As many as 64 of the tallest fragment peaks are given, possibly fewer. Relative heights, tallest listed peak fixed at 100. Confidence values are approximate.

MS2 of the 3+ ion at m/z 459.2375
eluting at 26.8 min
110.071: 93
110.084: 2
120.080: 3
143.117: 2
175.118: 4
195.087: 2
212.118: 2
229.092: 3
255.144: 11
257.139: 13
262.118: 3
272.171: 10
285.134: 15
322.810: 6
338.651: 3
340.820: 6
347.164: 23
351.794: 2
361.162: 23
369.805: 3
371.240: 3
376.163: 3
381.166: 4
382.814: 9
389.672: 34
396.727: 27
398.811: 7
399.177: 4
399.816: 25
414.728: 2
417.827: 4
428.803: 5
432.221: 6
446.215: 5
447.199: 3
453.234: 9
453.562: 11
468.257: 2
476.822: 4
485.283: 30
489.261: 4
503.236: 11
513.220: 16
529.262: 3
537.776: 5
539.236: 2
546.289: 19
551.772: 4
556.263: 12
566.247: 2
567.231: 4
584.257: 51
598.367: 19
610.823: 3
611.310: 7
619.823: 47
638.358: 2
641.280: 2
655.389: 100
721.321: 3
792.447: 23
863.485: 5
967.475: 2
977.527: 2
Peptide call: HFNNAHGINVPR [secure]
Chemical formula: C60H90N22O16 | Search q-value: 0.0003 | Measured neutral mass: 1374.691 Da
Annotated peaks: 175.118 = y1 | 272.171 = y2 | 371.240 = y3 | 485.283 = y4 | 598.367 = y5 | 655.389 = y6 | 792.447 = y7 | 396.727 = y7^2 | 863.485 = y8 | 977.527 = y9 | 546.289 = y10^2 | 619.823 = y11^2 | 285.134 = b2 | 399.177 = b3 | 513.220 = b4 | 584.257 = b5 | 721.321 = b6 | 361.162 = b6^2 | 389.672 = b7^2 | 446.215 = b8^2 | 503.236 = b9^2 | 255.144 = y2-NH3 | 468.257 = y4-NH3 | 638.358 = y6-NH3 | 537.776 = y10-NH3^2 | 611.310 = y11-NH3^2 | 381.166 = b3-H2O | 566.247 = b5-H2O | 567.231 = b5-NH3 | 257.139 = a2 | 556.263 = a5 | 453.234 = parent-H2O^3 | 453.562 = parent-NH3^3 | 195.087 = int HG | 229.092 = int NN | 262.118 = int FN | 376.163 = int FNN | 447.199 = int FNNA | 110.071 = immonium H | 120.080 = immonium F

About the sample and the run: The study covers Yarrowia lipolytica and Rhodotorula toruloides. Sample conditions: strain: IFO0880; material: cells; method: label-free data-dependent acquisition, Orbitrap Fusion Lumos. Proteins were digested with trypsin. Fragmentation: HCD.